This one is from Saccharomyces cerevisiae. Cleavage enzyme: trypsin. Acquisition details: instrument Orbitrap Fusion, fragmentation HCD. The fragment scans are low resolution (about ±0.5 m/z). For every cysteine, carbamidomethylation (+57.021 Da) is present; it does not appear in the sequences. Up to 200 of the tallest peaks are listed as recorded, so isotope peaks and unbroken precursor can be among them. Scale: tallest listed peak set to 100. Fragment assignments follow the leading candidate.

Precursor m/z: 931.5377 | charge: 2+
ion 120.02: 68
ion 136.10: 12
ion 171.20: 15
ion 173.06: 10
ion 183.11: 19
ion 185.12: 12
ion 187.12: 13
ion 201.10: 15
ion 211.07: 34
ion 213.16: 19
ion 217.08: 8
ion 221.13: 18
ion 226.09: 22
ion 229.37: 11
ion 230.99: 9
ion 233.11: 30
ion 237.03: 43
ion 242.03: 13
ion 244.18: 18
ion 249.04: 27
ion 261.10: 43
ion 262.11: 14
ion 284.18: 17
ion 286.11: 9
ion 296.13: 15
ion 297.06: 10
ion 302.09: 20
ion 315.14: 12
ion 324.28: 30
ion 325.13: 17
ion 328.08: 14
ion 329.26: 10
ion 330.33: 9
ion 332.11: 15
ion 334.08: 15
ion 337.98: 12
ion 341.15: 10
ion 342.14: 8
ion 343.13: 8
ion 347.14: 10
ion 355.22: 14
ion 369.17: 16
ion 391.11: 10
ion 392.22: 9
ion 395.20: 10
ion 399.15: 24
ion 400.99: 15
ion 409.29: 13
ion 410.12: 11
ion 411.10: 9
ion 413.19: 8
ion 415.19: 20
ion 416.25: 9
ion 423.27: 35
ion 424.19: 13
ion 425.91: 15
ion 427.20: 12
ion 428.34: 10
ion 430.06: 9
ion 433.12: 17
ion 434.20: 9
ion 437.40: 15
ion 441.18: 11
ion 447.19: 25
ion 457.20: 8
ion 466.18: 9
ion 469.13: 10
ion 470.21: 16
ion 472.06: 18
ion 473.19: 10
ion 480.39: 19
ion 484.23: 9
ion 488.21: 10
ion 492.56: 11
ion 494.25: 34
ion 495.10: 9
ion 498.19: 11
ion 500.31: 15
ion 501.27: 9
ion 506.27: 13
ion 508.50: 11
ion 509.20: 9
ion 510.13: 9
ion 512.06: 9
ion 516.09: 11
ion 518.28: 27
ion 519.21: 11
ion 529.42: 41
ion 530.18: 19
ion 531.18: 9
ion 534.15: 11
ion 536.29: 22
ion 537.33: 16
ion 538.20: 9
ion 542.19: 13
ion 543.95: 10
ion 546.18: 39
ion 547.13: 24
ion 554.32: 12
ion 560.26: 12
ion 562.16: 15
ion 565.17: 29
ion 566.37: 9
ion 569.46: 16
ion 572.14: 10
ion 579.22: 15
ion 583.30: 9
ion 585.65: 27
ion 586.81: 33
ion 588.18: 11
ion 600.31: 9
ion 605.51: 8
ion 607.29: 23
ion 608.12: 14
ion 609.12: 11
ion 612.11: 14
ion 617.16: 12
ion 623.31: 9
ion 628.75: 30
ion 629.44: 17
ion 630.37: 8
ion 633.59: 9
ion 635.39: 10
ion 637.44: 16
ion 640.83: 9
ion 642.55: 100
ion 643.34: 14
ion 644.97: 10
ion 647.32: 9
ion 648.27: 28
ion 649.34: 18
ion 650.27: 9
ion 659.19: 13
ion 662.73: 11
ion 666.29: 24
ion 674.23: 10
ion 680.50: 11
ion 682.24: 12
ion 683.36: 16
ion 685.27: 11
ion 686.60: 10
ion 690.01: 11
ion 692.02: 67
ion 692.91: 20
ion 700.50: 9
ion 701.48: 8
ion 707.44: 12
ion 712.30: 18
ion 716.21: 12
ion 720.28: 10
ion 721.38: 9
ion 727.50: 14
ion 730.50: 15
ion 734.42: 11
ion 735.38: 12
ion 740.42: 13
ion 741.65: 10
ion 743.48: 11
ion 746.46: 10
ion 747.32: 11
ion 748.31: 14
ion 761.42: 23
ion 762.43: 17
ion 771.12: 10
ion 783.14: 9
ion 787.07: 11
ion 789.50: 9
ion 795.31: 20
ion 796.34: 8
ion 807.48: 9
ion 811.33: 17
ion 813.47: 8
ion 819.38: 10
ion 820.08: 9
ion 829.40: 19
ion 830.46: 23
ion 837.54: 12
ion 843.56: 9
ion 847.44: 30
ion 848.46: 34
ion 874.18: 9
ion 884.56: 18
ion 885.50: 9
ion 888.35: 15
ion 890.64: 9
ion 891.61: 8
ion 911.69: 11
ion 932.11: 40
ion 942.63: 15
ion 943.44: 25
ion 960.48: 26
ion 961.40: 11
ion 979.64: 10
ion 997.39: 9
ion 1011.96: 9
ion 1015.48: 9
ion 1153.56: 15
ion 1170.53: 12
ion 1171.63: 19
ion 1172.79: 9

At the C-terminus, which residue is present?
Alanine (A)

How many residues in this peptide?
A total of 18 residues.

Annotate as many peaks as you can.
120.02 -> immonium F; 233.11 -> a2; 237.03 -> y2; 261.10 -> b2; 332.11 -> b3; 447.19 -> b4; 518.28 -> a5; 546.18 -> b5; 579.22 -> y6; 647.32 -> b6; 748.31 -> b7; 819.38 -> a8; 829.40 -> b8-H2O; 847.44 -> b8; 960.48 -> b9; 961.40 -> b9+i; 1015.48 -> y10; 1170.53 -> b11

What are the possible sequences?
LFADVTTVLPLIVAATFA
Certainty: 0.99
Could also be: -

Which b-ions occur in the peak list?
b2, b3, b4, b5, b6, b7, b8, b9 and b11.

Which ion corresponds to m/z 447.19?
m/z 447.19 = b4; the first 4 residues (LFAD), charge 1+.

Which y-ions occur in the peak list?
y2, y6 and y10.